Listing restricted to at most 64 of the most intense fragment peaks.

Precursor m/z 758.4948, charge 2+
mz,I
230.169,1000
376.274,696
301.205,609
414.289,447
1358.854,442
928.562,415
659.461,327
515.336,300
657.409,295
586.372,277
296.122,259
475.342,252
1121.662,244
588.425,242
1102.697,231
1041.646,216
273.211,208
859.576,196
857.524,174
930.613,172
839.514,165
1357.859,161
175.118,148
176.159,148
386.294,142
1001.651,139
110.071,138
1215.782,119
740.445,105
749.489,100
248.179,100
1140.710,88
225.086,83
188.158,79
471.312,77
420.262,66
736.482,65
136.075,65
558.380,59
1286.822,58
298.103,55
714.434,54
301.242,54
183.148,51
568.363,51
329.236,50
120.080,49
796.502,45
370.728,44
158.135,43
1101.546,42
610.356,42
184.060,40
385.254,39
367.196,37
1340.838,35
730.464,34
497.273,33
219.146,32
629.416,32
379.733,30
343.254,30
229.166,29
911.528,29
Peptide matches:
1. (+229.16)-AITAATVALVK(+229.16)	firm, 99%
PTMs: a TMT 6/10/11-plex tag on the N-terminus and a TMT 6/10/11-plex tag on K11
Monoisotopic mass: 1514.9802 Da
Precursor error: -3.4 ppm
Share of listed intensity explained: 70%
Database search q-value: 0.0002
From protein: Talin (NEMVEDRAFT_v1g159935, A7RL15)
Residues: 2370-2380
Taxon: Nematostella vectensis
Stretches of unproven order: T6-V7
Assignments: 376.27 -> y1, 475.34 -> y2, 588.43 -> y3, 659.46 -> y4, 859.58 -> y6, 930.61 -> y7, 1001.65 -> y8, 1102.70 -> y9, 1215.78 -> y10, 301.21 -> b1, 414.29 -> b2, 515.34 -> b3, 586.37 -> b4, 657.41 -> b5, 857.52 -> b7, 928.56 -> b8, 1041.65 -> b9, 1140.71 -> b10, 568.36 -> b4-H2O, 740.45 -> b6-H2O, 839.51 -> b7-H2O, 273.21 -> a1, 386.29 -> a2, 558.38 -> a4, 629.42 -> a5, 749.49 -> precursor-H2O++, 230.17 -> cleaved tag

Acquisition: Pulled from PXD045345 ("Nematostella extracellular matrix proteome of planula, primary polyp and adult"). Sample source (organism): Nematostella vectensis. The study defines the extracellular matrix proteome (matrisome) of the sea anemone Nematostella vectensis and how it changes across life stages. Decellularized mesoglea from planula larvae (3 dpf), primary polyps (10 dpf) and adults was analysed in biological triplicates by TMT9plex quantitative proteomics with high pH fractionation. Sample conditions: material: decellularized mesoglea (extracellular matrix). Digestion protease: trypsin. The measurements were made on Q Exactive.